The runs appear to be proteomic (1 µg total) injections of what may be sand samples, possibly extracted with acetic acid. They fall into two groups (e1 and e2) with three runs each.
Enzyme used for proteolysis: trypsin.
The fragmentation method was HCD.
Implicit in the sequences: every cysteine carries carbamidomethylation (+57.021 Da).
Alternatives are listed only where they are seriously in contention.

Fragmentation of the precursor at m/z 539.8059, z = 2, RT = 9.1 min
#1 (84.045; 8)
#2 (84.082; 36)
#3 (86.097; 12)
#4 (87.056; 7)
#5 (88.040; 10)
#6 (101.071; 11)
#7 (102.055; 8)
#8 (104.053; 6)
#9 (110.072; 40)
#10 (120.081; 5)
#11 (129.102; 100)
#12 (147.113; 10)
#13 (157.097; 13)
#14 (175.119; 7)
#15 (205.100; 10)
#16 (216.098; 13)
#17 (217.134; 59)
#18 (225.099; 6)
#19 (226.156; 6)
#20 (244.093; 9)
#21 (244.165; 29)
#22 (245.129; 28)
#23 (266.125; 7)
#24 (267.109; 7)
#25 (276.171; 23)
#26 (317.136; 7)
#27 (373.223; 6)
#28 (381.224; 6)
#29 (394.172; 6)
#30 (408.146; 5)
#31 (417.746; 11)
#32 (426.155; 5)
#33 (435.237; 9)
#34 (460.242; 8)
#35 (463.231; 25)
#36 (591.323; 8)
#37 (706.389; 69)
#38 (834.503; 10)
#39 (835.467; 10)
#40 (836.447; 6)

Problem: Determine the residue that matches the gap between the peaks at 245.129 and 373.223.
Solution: gap=128.094; residue=lysine (K); residue mass=128.095

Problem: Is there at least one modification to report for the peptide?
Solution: None to report.

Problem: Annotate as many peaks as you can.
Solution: immonium E-H2O (84.05), immonium K-NH3 (84.08), immonium E (102.06), immonium H (110.07), immonium F (120.08), y1-H2O (129.10), y1 (147.11), a2 (217.13), y2-H2O (226.16), y2 (244.17), b2 (245.13), EH internal (267.11), b5-H2O²⁺ (276.17), b3 (373.22), y3 (381.22), y7²⁺ (417.75), PVEH internal (463.23), y5-H2O (591.32), y6 (706.39)

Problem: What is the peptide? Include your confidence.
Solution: PFKPVEHPK
Estimated confidence: firm, 99%

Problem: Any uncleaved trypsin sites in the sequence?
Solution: No missed sites.

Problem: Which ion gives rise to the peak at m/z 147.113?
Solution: Ion: y1. m/z: 147.113. Corresponds to the last residue (K), charge 1+.

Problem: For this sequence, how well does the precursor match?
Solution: That is an error of +0.1 ppm, since the calculated m/z is 539.8058.

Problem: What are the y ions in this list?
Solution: y1, y2, y3, y6 and y7.